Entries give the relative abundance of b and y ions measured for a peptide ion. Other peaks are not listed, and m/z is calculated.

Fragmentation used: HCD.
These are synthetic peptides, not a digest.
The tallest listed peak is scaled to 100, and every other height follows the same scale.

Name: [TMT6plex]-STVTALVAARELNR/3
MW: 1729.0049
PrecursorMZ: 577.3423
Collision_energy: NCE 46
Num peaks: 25
175.1190 100 y1
289.1619 11 y2
317.2022 27 b1
344.1985 3 y5^2
379.7170 4 y6^2
402.2459 30 y3
415.2356 5 y7^2
418.2499 67 b2
464.7698 3 y8^2
517.3184 58 b3
531.2885 22 y4
556.8304 4 y10^2
600.3691 45 b10^2
607.3542 5 y11^2
618.3660 79 b4
656.8884 3 y12^2
687.3896 2 y5
689.4031 87 b5
707.4122 3 y13^2
802.4872 24 b6
829.4639 3 y7
901.5556 3 b7
928.5323 2 y8
972.5927 2 b8
1213.7012 1 y11

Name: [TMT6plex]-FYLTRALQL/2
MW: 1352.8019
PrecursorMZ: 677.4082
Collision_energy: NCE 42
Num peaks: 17
132.1019 12 y1
260.1605 21 y2
373.2445 3 y3
377.2386 91 b1
455.7710 57 b5^2
491.2896 16 b6^2
540.3019 100 b2
547.8316 16 b7^2
600.3828 11 y5
611.8609 15 b8^2
653.3860 95 b3
701.4304 23 y6
754.4337 32 b4
814.5145 18 y7
910.5348 4 b5
977.5778 32 y8
1094.6560 2 b7

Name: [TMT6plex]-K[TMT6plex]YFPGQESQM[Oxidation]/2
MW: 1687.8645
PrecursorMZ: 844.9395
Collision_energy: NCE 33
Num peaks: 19
166.0532 48 y1
294.1118 18 y2
381.1439 17 y3
510.1864 2 y4
526.3207 20 b5^2
587.4281 54 b1
590.3500 69 b6^2
654.8713 100 b7^2
698.3873 72 b8^2
750.4915 42 b2
762.4166 54 b9^2
792.3193 21 y7
897.5599 67 b3
939.3876 3 y8
994.6126 2 b4
1051.6340 10 b5
1179.6926 15 b6
1308.7352 16 b7
1395.7672 8 b8

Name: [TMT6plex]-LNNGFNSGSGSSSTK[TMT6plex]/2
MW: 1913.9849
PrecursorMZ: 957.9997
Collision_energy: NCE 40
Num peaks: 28
343.2543 100 b1
376.2757 92 y1
457.2972 77 b2
477.3234 53 y2
564.3555 48 y3
571.3401 63 b3
628.3616 65 b4
651.3875 39 y4
738.4195 24 y5
775.4300 35 b5
795.4410 40 y6
882.4730 26 y7
889.4730 44 b6
939.4944 38 y8
976.5049 16 b7
1026.5265 35 y9
1033.5264 13 b8
1120.5585 9 b9
1140.5695 24 y10
1177.5800 9 b10
1264.6119 6 b11
1287.6378 7 y11
1344.6593 11 y12
1351.6439 4 b12
1438.6760 2 b13
1458.7023 6 y13
1539.7236 2 b14
1572.7451 4 y14

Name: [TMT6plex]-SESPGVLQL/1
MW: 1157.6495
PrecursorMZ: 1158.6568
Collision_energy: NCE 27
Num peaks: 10
317.2022 8 b1
373.2445 3 y3
446.2448 40 b2
533.2769 75 b3
626.3872 73 y6
687.3511 17 b5
713.4192 15 y7
786.4195 100 b6
899.5035 85 b7
1027.5621 74 b8

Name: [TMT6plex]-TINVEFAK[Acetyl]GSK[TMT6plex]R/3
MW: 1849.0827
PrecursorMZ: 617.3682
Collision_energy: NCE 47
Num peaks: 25
175.1190 44 y1
310.2081 2 y3^2
331.2179 67 b1
338.7188 5 y4^2
423.7716 2 y5^2
444.3019 40 b2
459.2901 3 y6^2
532.3768 4 y2
532.8243 8 y7^2
558.3448 100 b3
597.3456 4 y8^2
619.4089 3 y3
646.8798 2 y9^2
657.4133 31 b4
676.4304 13 y4
703.9013 3 y10^2
760.4434 5 y11^2
786.4559 39 b5
846.5359 7 y5
917.5730 10 y6
933.5243 9 b6
1004.5614 5 b7
1064.6414 10 y7
1193.6840 8 y8
1406.7953 2 y10

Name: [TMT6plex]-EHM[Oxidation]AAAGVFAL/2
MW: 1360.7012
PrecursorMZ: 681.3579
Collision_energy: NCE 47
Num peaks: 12
132.1019 13 y1
203.1390 13 y2
359.2128 38 b1
393.1943 82 b5^2
428.7129 18 b6^2
457.2236 10 b7^2
496.2717 100 b2
643.3071 10 b3
714.3442 8 b4
785.3813 5 b5
856.4185 3 b6
913.4399 8 b7

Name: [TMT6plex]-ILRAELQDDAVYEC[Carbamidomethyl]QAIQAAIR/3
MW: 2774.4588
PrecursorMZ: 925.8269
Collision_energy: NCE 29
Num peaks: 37
175.1190 13 y1
288.2030 6 y2
343.2543 3 b1
359.2401 6 y3
406.7632 6 b5^2
430.2773 13 y4
515.7767 3 y9^2
527.3345 6 b7^2
558.3358 26 y5
584.8480 42 b8^2
642.3615 100 b9^2
671.4199 19 y6
677.8801 61 b10^2
727.4142 68 b11^2
742.4570 29 y7
808.9459 29 b12^2
870.5156 19 y8
873.4672 32 b13^2
953.4825 10 b14^2
1017.5118 13 b15^2
1030.5463 39 y9
1053.0304 16 b16^2
1109.5724 6 b17^2
1159.5889 35 y10
1160.5712 19 y20^2
1168.6887 6 b8
1173.6017 6 b18^2
1283.7157 13 b9
1301.1808 3 b21^2
1322.6521 52 y11
1354.7528 16 b10
1421.7206 10 y12
1453.8212 19 b11
1492.7577 23 y13
1607.7847 13 y14
1616.8845 6 b12
1745.9271 3 b13

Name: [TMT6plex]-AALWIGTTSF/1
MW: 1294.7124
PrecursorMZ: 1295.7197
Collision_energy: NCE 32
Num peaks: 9
301.2073 9 b1
372.2444 40 b2
485.3285 96 b3
671.4078 100 b4
784.4919 54 b5
841.5134 27 b6
942.5610 16 b7
1043.6086 11 b8
1130.6407 9 b9

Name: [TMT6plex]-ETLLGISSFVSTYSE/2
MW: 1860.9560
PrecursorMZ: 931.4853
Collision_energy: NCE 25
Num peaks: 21
148.0604 7 y1
235.0925 36 y2
359.2128 2 b1
398.1558 40 y3
460.2605 4 b2
499.2035 13 y4
573.3445 13 b3
586.2355 38 y5
685.3039 16 y6
686.4286 33 b4
743.4501 18 b5
832.3723 4 y7
856.5341 100 b6
919.4044 2 y8
943.5662 24 b7
1006.4364 4 y9
1030.5981 24 b8
1177.6666 29 b9
1276.7350 62 b10
1363.7671 16 b11
1464.8147 7 b12

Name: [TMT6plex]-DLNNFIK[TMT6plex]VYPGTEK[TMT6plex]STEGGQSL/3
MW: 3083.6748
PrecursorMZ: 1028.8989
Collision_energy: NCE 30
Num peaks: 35
219.1339 2 y2
345.1971 21 b1
458.2812 7 b2
572.3242 6 b3
652.3923 59 b7^2
686.3671 9 b4
701.9266 75 b8^2
760.3937 13 y13^2
783.4583 100 b9^2
831.9846 2 b10^2
833.4355 10 b5
841.9254 4 y14^2
860.4954 2 b11^2
911.0192 2 b12^2
946.5195 9 b6
975.5405 5 b13^2
1070.0885 6 y16^2
1126.6306 3 y17^2
1135.6156 5 y9
1154.1694 2 b14^2
1200.1648 2 y18^2
1248.2092 1 b16^2
1264.6582 2 y10
1303.7775 3 b7
1314.2076 3 y20^2
1341.2413 1 b18^2
1365.7059 2 y11
1370.7498 3 y21^2
1402.8458 3 b8
1422.7274 3 y12
1433.7814 1 b20^2
1519.7802 26 y13
1565.9092 3 b9
1682.8435 8 y14
1781.9119 2 y15